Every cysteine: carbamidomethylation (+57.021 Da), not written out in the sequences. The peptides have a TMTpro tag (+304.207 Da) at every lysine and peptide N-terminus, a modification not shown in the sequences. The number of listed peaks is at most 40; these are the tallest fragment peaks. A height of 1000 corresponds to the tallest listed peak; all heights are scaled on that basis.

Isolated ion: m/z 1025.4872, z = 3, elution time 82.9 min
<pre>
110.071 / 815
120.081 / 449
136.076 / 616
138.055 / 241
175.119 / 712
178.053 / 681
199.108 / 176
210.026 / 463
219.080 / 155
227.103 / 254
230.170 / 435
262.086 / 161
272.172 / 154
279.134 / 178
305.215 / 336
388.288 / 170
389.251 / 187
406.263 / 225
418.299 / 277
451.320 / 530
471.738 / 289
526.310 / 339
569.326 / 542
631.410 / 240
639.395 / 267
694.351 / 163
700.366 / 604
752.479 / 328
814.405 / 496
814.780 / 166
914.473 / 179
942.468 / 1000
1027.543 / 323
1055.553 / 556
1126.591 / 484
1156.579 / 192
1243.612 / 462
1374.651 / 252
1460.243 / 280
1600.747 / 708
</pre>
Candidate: TYMNQLAM[Oxidation]NSPEMSECDILHTLR
Chance of being right: 99%
Cleavages seen: 17 of 22
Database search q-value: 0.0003
Taxon: Mus musculus
Observed mass: 3073.440 Da
Peak identities:
| m/z | ion |
|---|---|
| 175.119 | y1 |
| 389.251 | y3 |
| 526.310 | y4 |
| 639.395 | y5 |
| 752.479 | y6 |
| 1027.543 | y8 |
| 1156.579 | y9 |
| 1243.612 | y10 |
| 1374.651 | y11 |
| 1600.747 | y13 |
| 406.263 | b1 |
| 569.326 | b2 |
| 700.366 | b3 |
| 814.405 | b4 |
| 942.468 | b5 |
| 1055.553 | b6 |
| 1126.591 | b7 |
| 914.473 | a5 |
| 199.108 | int PE-CO |
| 219.080 | int AM[Oxidation] |
| 227.103 | int PE |
| 262.086 | int M[Oxidation]N |
| 110.071 | immonium H |
| 136.076 | immonium Y |
| 305.215 | cleaved tag |

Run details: The study's record names Acyrthosiphon pisum and Mus musculus. Conditions of this sample: material: tissue membrane protein fraction (pooled TMT mix of six tissues); tmt channels: kidney, heart, brain, liver, brown adipose tissue, white adipose tissue (2 replicates each), tissue mixture; extract: SDC-ACE enriched de-palmitoylated peptides; method: TMTpro labelling, high pH RP fractionation, Orbitrap Exploris 480, HCD; fraction: high pH fraction 05. The peptides come from proteins digested with trypsin. Fragmented using HCD.